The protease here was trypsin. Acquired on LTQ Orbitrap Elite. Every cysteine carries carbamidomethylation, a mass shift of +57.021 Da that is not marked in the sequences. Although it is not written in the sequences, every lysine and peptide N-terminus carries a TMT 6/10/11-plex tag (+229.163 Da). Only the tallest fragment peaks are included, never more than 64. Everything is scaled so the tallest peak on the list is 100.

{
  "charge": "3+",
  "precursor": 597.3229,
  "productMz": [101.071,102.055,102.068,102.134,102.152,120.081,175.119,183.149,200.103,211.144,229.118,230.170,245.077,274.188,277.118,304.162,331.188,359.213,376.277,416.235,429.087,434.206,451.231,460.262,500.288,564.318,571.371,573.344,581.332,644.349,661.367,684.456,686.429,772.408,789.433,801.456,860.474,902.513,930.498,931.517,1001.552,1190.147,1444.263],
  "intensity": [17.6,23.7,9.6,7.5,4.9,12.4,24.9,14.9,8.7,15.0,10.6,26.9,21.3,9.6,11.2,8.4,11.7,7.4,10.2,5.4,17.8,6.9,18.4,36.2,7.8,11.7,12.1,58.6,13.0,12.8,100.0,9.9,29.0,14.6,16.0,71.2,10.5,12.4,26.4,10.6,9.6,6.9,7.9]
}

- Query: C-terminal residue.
  Arginine (R).

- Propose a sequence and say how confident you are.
  ETLLDEAQPLFER (confidence 99%)

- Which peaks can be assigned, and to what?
  175.12 (y1), 304.16 (y2), 451.23 (y3), 564.32 (y4), 661.37 (y5), 331.19 (y5 2+), 789.43 (y6), 860.47 (y7), 359.21 (b1), 460.26 (b2), 573.34 (b3), 686.43 (b4), 801.46 (b5), 930.50 (b6), 434.21 (y3-NH3), 644.35 (y5-NH3), 772.41 (y6-NH3), 183.15 (internal PL-CO), 200.10 (internal AQ), 211.14 (internal PL), 229.12 (internal LD), 245.08 (internal DE), 277.12 (internal FE), 101.07 (immonium Q), 102.06 (immonium E), 120.08 (immonium F), 230.17 (cleaved tag)